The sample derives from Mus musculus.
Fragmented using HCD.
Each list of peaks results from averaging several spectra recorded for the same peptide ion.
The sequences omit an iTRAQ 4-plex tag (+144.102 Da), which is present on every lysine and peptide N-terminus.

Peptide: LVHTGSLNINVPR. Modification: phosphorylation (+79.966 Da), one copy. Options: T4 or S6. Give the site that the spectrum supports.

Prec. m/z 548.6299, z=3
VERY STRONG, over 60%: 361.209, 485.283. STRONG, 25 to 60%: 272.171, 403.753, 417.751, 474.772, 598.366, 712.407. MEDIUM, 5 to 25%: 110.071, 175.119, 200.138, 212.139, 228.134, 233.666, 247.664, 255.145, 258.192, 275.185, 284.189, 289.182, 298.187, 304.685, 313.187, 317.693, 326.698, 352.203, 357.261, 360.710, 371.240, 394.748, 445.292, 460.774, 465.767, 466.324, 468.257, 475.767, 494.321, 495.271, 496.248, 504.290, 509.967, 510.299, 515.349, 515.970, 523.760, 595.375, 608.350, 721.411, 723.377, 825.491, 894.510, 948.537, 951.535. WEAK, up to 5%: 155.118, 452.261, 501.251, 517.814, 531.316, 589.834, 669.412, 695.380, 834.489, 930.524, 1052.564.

The ion evidence from b4(2+) at 298.187 and b5(2+) at 326.698 matches a modified S6 and not a modification on T4. Assigned site S6: LVHTGS[Phospho]LNINVPR.

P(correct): 99%
Marked peaks: 485.28 -> y4; 361.21 -> b6-H3PO4(2+); 474.77 -> b8-H3PO4(2+); 712.41 -> y6; 598.37 -> y5; 272.17 -> y2; 417.75 -> b7-H3PO4(2+); 255.15 -> y2-NH3; 371.24 -> y3; 494.32 -> b3; 110.07 -> immonium H; 247.66 -> b3(2+); 948.54 -> b8-H3PO4; 357.26 -> b2; 721.41 -> b6-H3PO4; 515.97 -> prec-H3PO4(3+); 466.32 -> a3; 951.54 -> y9-H3PO4; 326.70 -> b5(2+); 894.51 -> y8-H3PO4; 317.69 -> b5-H2O(2+); 298.19 -> b4(2+); 825.49 -> y7; 523.76 -> b8(2+); 175.12 -> y1; 289.18 -> b4-H2O(2+); 468.26 -> y4-NH3; 228.13 -> internal LN; 200.14 -> internal LN-CO; 258.19 -> b1; 695.38 -> y6-NH3; 531.32 -> b9-H3PO4(2+); 834.49 -> b7-H3PO4